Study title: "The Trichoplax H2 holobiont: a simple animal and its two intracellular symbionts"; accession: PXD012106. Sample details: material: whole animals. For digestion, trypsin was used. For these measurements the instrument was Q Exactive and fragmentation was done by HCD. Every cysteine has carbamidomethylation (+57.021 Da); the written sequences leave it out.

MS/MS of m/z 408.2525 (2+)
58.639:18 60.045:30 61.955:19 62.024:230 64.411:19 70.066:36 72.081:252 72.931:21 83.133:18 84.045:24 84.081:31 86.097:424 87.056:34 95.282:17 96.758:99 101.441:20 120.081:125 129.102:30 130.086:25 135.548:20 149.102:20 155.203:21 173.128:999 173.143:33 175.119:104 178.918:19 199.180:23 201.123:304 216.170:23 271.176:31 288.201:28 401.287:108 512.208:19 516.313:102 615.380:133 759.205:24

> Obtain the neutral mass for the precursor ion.
The value is 814.490 Da, the product of (m/z − 1.00728) and 2.

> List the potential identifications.
SIVDIIR, 0.99

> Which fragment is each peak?
y1 at 175.119, y2 at 288.201, y3 at 401.287, y4 at 516.313, y5 at 615.380, b2 at 201.123, y2-NH3 at 271.176, a1 at 60.045, a2 at 173.128, imm V at 72.081, imm L/I at 86.097

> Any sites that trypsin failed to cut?
No, none.

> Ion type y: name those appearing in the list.
y1, y2, y3, y4 and y5.